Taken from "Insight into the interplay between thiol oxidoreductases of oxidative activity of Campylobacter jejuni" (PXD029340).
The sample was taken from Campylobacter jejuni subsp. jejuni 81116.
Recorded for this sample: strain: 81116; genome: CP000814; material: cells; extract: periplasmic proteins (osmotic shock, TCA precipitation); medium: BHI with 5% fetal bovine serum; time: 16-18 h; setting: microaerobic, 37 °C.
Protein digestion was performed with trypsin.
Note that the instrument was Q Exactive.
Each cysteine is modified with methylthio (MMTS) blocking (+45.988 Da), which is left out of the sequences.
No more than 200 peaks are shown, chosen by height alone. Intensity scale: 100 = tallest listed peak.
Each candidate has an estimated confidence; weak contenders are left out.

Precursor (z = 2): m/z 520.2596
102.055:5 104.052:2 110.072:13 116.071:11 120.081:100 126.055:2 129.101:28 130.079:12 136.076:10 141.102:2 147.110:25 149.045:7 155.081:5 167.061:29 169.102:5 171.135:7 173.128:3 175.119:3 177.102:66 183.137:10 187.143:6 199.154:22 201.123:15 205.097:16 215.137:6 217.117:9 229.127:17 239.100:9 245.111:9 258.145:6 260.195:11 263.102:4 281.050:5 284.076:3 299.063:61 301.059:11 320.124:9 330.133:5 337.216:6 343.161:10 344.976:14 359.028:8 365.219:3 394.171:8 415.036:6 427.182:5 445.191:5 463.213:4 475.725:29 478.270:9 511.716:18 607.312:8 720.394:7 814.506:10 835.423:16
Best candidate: GFDLESMIK [0.99]
Modified residues: none
Error: -0.9 ppm
Explained intensity: 42%
Bond coverage: 6 of 8
Stretches of unproven order: G1-F2, S6-M7
Labelled peaks:
| m/z | ion |
|---|---|
| 120.08 | imm F |
| 177.10 | a2 |
| 129.10 | y1-H2O |
| 147.11 | y1 |
| 205.10 | b2 |
| 835.42 | y7 |
| 260.20 | y2 |
| 478.27 | y4 |
| 320.12 | b3 |
| 607.31 | y5 |
| 720.39 | y6 |
| 445.19 | DLES internal |
| 102.06 | imm E |
| 104.05 | imm M |